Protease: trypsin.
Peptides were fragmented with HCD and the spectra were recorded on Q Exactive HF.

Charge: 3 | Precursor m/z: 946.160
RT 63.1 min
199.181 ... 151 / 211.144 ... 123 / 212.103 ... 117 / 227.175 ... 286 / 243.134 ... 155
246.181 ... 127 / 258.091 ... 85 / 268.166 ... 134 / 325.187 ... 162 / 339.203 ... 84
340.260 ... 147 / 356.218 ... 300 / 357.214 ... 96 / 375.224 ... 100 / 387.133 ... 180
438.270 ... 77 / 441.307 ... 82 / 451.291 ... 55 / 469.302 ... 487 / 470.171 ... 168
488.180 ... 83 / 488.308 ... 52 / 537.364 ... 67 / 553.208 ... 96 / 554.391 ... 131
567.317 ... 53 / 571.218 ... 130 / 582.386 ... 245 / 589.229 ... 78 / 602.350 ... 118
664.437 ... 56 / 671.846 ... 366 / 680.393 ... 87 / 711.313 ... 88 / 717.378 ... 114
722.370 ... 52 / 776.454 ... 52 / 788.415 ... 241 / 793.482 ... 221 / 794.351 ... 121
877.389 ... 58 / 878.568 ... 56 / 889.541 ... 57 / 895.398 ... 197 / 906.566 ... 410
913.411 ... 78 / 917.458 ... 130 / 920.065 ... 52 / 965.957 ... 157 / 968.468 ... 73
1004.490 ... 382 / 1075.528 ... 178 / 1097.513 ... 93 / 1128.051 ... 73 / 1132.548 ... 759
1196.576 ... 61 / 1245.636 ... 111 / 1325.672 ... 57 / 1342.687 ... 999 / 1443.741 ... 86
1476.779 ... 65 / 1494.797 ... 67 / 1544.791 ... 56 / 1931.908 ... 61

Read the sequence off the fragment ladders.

The 3+ precursor ion, m/z 946.160, has neutral mass 2835.458 Da.

y ladder as read from the C-terminus, with water plus a proton (19.018) as the base:
y2 246.181: +227.163 = maybe K + V; order not shown
y3 375.224: +129.043 = E
y4 488.308: +113.084 = L/I
y5 602.350: +114.042 = N
y6 717.378: +115.028 = D
y7 788.415: +71.037 = A
y8 917.458: +129.043 = E
y9 1004.490: +87.032 = S
y10 1075.528: +71.038 = A
y11 1132.548: +57.020 = G
y12 1245.636: +113.088 = L/I
y13 1342.687: +97.051 = P
y14 1443.741: +101.054 = T
y15 1544.791: +101.050 = T
What is left from the last y ion to MH+: 1291.67 = residues left unassigned

b series, read from the N-terminus, beginning at a proton (1.007):
b2 227.175: +226.168 = maybe L/I + L/I
b3 340.260: +113.085 = L/I
b4 469.302: +129.042 = E
b5 582.386: +113.084 = L/I
b7 793.482: +211.096 = maybe N + P; order not shown
b8 906.566: +113.084 = L/I
b(n) 1494.797: +588.231 = residues left unassigned

Given the precursor mass, the b ion at 906.566 and the y ion at 1544.791 break bonds that are 386.12 apart: residues left unassigned

What the steps support is (226.168 Da)LEL(211.096 Da)L(386.12 Da)TTPLGASEADNLE(227.163 Da); they leave the rest open. L is written for L/I.

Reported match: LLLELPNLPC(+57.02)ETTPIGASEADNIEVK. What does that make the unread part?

Gap 226.168 -> LL (226.168)
Gap 211.096 -> PN (211.096)
Gap 386.12 -> PC(+57.02)E (386.126)
Gap 227.163 -> VK (227.163)
Its calculated mass is 2835.458 Da, and the precursor gives 2835.458.

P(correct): 0.99
Annotation: 199.181 a2, 211.144 int(LP), 212.103 int(PN), 227.175 b2, 243.134 int(LE), 246.181 y2, 258.091 int(PC(+57.02)), 268.166 int(PIG), 325.187 int(LPN), 339.203 int(PIGA), 340.260 b3, 356.218 int(LLE), 357.214 y3-H2O, 375.224 y3, 387.133 int(PC(+57.02)E), 438.270 int(LPNL), 441.307 a4, 451.291 b4-H2O, 469.302 b4, 488.180 int(PC(+57.02)ET), 488.308 y4, 554.391 a5, 582.386 b5, 589.229 int(PC(+57.02)ETT), 602.350 y5, 671.846 y13++, 711.313 int(PNLPC(+57.02)E), 717.378 y6, 722.370 y14++, 776.454 b7-NH3, 788.415 y7, 793.482 b7, 878.568 a8, 889.541 b8-NH3, 906.566 b8, 917.458 y8, 965.957 y18++, 1004.490 y9, 1075.528 y10, 1128.051 y21++, 1132.548 y11, 1245.636 y12, 1342.687 y13, 1443.741 y14, 1476.779 b13-H2O, 1494.797 b13, 1544.791 y15